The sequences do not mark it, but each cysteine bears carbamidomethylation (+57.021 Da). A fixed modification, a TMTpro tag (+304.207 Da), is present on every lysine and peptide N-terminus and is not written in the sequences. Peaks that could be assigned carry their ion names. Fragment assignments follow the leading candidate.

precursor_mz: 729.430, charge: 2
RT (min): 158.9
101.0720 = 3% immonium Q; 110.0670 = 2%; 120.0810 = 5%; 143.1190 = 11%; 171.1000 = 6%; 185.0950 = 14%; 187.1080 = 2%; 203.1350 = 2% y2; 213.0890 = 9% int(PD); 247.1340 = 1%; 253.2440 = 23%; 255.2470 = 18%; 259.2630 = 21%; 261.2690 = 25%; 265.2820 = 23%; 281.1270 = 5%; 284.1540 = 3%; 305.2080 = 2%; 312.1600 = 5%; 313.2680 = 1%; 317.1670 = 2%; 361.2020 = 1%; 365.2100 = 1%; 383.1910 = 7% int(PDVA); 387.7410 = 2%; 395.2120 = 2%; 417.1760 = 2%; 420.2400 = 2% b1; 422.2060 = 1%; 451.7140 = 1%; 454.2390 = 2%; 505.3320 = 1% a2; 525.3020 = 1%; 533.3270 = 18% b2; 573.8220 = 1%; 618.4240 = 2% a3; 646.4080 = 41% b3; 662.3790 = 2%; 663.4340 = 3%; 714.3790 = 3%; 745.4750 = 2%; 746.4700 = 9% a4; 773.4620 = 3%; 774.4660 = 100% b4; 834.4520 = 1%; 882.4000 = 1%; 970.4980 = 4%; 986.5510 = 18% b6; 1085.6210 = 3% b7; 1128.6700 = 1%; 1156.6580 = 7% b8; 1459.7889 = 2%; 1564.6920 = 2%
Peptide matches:
#1 DLLQPDVAVAL, 99%
Elemental formula: C60[13C]7H113N13[15N]2O20
Matched intensity: 52%
Cleavages seen: 8 of 10
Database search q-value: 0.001
Observed mass: 1456.845 Da
Termini: one end was not made by the enzyme
Order not fixed by the main ion series: P5-D6, A10-L11

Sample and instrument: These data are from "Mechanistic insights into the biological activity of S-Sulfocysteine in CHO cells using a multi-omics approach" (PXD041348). The sample was taken from Cricetulus griseus. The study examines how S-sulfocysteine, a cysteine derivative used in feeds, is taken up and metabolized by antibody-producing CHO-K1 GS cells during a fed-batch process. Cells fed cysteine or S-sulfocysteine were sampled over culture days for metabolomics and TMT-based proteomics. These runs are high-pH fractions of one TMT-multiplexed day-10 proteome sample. Experimental condition: run type: fraction series; strain: CHO-K1 GS; material: cells; extract: tryptic peptides, high pH reversed-phase fraction; fraction: fraction 2. The peptides come from proteins digested with trypsin. The peptides were measured on timsTOF Pro.